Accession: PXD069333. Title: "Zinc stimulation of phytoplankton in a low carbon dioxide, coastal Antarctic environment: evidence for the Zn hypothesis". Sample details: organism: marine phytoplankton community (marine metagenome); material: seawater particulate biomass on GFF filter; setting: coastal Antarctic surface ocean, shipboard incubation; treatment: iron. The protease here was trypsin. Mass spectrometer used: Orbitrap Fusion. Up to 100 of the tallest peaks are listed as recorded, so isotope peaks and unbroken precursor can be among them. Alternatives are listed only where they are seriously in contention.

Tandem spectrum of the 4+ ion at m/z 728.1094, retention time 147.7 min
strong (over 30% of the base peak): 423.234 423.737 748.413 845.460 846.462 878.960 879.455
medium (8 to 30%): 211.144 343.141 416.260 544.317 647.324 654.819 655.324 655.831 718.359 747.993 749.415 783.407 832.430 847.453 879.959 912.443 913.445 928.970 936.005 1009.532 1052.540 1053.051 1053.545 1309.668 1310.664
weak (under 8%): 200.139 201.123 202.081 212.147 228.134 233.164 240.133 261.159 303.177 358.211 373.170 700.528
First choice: GVESC(cam)C(cam)LSFIVQRPTSNEPGFQLQR 0.90
Modifications: carbamidomethylation on C5 and carbamidomethylation on C6; Formula: C124H197N37O40S2; Calculated monoisotopic mass: 2908.3960 Da; Error: +4.3 ppm; Backbone bonds with an ion: 8 of 24; Observed mass: 2908.408 Da; Order taken from the database: G1-S4, C5-L7, S8-I10, V11-E18, G20-F21, Q24-R25
Explained peaks: 200.139 int. VQ-CO, 201.123 int. LS, 202.081 int. SN, 228.134 int. VQ, 233.164 int. FI-CO, 261.159 int. FI, 303.177 y(2), 373.170 b(4), 416.260 y(3), 423.234 y(7)++, 423.737 y(7)++ isotope, 544.317 y(4), 748.413 y(6), 749.415 y(6) isotope, 845.460 y(7), 846.462 y(7) isotope, 878.960 y(15)++, 879.455 y(15)++ isotope, 879.959 y(15)++ 2nd isotope, 1052.540 y(18)++, 1053.051 y(18)++ isotope, 1053.545 y(18)++ 2nd isotope